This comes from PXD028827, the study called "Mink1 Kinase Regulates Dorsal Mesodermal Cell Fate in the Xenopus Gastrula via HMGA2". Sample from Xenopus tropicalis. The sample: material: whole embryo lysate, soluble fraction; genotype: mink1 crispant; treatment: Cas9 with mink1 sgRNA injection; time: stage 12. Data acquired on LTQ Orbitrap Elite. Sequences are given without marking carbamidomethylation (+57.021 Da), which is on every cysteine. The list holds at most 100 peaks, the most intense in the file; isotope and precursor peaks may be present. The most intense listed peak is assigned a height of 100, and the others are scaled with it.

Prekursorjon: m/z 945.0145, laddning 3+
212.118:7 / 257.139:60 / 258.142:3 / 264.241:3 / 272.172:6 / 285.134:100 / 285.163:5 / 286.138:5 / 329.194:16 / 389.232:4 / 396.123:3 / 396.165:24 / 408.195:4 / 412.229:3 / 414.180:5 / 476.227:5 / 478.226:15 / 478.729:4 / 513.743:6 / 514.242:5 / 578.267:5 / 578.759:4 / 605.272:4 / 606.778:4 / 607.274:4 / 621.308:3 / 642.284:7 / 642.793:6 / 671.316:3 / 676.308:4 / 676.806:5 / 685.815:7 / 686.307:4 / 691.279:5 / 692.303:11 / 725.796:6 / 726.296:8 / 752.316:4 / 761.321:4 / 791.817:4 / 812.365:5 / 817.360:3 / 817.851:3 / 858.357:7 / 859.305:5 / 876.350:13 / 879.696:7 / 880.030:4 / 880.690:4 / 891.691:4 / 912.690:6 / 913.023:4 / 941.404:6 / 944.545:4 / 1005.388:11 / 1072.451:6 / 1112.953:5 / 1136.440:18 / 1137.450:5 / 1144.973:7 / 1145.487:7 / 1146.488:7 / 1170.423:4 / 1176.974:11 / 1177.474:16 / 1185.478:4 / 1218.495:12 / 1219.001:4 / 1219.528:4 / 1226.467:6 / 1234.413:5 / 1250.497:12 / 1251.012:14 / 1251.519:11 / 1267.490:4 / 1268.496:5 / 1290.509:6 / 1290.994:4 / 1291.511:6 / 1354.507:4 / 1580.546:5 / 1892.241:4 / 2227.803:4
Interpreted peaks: 272.172 -> y2+; 329.194 -> y3+; 476.227 -> y4+; 605.272 -> y5+; 692.303 -> y6+; 859.305 -> y7+; 1234.413 -> y10+; 1580.546 -> y14+; 285.134 -> b2+; 414.180 -> b3+; 408.195 -> b7++; 691.279 -> b13++; 412.229 -> y4-CH4SO+; 761.321 -> y7-H3PO4+; 876.350 -> y8-H3PO4+; 1005.388 -> y9-H3PO4+; 1136.440 -> y10-H3PO4+; 1170.423 -> y10-CH4SO+; 1267.490 -> y11-H3PO4+; 1354.507 -> y12-H3PO4+; 396.165 -> b3-H2O+; 478.226 -> b9-H3PO4++; 513.743 -> b10-H3PO4++; 578.267 -> b11-H3PO4++; 606.778 -> b12-H3PO4++; 685.815 -> b14-H3PO4++; 725.796 -> b14-H2O++; 257.139 -> a2+; 285.163 -> int GRA; 258.142 -> a2+ 13C; 286.138 -> b2+ 13C; 478.729 -> b9-H3PO4++ 13C; 514.242 -> b10-H3PO4++ 13C; 578.759 -> b11-H3PO4++ 13C; 607.274 -> b12-H3PO4++ 13C; 686.307 -> b14-H3PO4++ 13C; 726.296 -> b14-H2O++ 13C; 1137.450 -> y10-H3PO4+ 13C; 1268.496 -> y11-H3PO4+ 13C
Call: HFESTGRAS[Phospho]AEGASMMEDS[Phospho]SEM[Oxidation]GPR - likely or HFES[Phospho]TGRASAEGASMMEDS[Phospho]SEM[Oxidation]GPR - long shot or HFEST[Phospho]GRASAEGASMMEDS[Phospho]SEM[Oxidation]GPR - long shot
Same sequence; the site is what is uncertain.
Observed mass: 2832.022 Da